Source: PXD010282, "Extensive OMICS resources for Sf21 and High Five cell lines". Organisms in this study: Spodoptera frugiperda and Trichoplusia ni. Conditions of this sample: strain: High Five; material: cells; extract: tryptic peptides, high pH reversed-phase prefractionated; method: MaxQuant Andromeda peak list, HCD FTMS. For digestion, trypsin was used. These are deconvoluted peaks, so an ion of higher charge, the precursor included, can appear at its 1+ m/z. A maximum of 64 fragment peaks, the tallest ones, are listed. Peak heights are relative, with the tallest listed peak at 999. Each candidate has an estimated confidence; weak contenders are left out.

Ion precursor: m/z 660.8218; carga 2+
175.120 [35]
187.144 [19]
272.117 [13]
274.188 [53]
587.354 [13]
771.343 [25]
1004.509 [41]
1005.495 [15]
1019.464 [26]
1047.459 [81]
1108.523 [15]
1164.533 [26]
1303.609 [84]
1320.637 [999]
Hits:
1. RC(cam)PVEEFEVR 99%
PTMs: carbamidomethylation on C2
Monoisotopic mass: 1319.6292 Da
Share of listed intensity explained: 89%
Backbone bonds with an ion: 5 of 9
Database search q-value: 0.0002
From protein: Protein purity of essence (LOC113494523, A0A7E5VK81)
Position in protein: 4935-4944
Measured neutral mass: 1319.629 Da
Identified fragments:
175.120 [35] "y_1"
187.144 [19] "none"
272.117 [13] "none"
274.188 [53] "y_2"
587.354 [13] "none"
771.343 [25] "b_6"
1004.509 [41] "y_8"
1005.495 [15] "none"
1019.464 [26] "a_8"
1047.459 [81] "b_8"
1108.523 [15] "none"
1164.533 [26] "y_9"
1303.609 [84] "none"
1320.637 [999] "parent"